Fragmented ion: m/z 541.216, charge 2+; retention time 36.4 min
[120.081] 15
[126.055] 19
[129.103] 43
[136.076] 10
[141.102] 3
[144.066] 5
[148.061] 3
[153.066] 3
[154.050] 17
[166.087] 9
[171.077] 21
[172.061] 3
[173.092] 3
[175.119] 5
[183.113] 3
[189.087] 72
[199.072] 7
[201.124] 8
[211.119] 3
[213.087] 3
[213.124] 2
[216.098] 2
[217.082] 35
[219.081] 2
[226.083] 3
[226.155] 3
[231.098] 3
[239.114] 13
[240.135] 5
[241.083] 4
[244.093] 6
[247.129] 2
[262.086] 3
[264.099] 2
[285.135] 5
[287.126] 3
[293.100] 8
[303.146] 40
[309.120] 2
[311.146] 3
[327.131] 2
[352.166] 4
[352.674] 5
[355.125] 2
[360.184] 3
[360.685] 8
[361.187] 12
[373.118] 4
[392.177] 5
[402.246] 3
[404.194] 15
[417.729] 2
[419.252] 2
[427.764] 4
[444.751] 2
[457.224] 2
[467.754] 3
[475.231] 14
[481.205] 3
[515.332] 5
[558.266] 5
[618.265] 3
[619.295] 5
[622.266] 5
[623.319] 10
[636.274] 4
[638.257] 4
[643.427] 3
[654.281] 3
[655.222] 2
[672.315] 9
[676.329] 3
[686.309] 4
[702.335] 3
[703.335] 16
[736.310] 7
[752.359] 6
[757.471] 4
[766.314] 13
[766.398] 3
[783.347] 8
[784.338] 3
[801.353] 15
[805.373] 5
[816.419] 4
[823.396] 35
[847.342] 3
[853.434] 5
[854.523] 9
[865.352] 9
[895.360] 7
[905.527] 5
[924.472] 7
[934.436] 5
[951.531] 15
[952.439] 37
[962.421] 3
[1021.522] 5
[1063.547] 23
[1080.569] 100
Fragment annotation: y1 +F = 166.087; y2 +H = 303.146; y3 +T = 404.194; y4 +A = 475.231; y5 +M(ox) = 622.266; y6 +N = 736.310; y7 +E = 865.352; b2 +SE = 217.082; y2-18 = 285.135; y4-18 = 457.224; y5-64 = 558.266; y6-64 = 672.315; y7-64 = 801.353; y7-18 = 847.342; b2-18 = 199.072; a2 = 189.087; imm. F = 120.081
Peptide: SEENM(ox)ATHF
Assignment confidence: 99%
Competing matches: n/a
Modifications: oxidation on M5
Monoisotopic mass: 1080.4182 Da
Share of listed intensity explained: 29%
Cleavages seen: 7 of 8
Source protein: Host cell factor C1 regulator 1 (HCFC1R1, Q9NWW0)
Position in protein: 60-68
Organism: Homo sapiens

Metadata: Sample origin: Homo sapiens. Sample conditions: material: lung tumor tissue; clinical group: non-small cell lung carcinoma; extract: MHC class I immunoprecipitation (W6/32), eluted peptides. Keep in mind that nobody digested this sample with a protease before measuring it. Note that the instrument was orbitrap.